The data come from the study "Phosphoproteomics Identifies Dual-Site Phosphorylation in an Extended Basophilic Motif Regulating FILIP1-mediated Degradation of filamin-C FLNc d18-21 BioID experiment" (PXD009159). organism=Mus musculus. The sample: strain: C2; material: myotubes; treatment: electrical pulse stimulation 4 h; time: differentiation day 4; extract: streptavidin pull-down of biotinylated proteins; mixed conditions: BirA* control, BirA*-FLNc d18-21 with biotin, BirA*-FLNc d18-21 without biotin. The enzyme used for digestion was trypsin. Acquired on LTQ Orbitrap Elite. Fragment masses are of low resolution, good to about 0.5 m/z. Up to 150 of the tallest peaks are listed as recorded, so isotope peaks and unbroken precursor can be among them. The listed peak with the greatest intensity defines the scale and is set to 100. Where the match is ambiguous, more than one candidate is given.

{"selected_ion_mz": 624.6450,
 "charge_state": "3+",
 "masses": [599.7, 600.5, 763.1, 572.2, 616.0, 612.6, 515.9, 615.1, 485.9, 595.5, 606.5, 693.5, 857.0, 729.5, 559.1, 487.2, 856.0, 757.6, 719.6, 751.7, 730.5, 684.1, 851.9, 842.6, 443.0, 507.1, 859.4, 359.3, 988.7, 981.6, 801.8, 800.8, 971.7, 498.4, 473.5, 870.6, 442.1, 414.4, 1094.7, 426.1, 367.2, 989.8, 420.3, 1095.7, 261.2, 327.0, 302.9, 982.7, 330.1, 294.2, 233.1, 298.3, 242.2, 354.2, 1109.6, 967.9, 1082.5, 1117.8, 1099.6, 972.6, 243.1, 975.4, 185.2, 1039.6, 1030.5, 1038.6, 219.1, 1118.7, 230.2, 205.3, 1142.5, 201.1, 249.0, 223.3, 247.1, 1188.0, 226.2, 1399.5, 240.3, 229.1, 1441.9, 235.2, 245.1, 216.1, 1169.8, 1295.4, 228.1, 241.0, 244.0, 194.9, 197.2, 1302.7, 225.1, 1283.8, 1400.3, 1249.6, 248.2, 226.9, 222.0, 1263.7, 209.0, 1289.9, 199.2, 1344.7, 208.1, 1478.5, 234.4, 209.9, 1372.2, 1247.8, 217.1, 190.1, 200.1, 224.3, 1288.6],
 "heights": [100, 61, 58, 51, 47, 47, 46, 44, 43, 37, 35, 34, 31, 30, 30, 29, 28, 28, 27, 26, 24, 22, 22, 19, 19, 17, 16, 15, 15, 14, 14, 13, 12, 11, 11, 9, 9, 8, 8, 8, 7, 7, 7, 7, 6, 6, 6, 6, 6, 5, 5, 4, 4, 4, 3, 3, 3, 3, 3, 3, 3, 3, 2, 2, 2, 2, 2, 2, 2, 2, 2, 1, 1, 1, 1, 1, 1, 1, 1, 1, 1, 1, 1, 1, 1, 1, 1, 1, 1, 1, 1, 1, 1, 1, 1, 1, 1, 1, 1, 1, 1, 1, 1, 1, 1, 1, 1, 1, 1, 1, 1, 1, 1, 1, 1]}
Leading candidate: HK[+8.0142]DEAPSQELELQSSR[+10.0083]
Confidence: 99%
Formula: C64[13C]12H124N18[15N]6O30
Monoisotopic mass: 1870.9140 Da
Precursor mass error: -0.4 ppm
Backbone bonds with an ion: 8 of 15
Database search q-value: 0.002
Protein: Supervillin (Svil, Q8K4L3)
Position in protein: 523-538
Protein's organism: Mus musculus
Precursor neutral mass: 1870.913 Da
Order taken from the database: H1-S7, E11-L12
Assigned peaks: 185.2 (y1) | 359.3 (y3) | 487.2 (y4) | 729.5 (y6) | 842.6 (y7) | 971.7 (y8) | 1099.6 (y9) | 1030.5 (b9) | 515.9 (b9++) | 572.2 (b10++) | 693.5 (b12++) | 757.6 (b13++) | 800.8 (b14++) | 1082.5 (y9-NH3) | 507.1 (b9-H2O++) | 972.6 (y8 13C)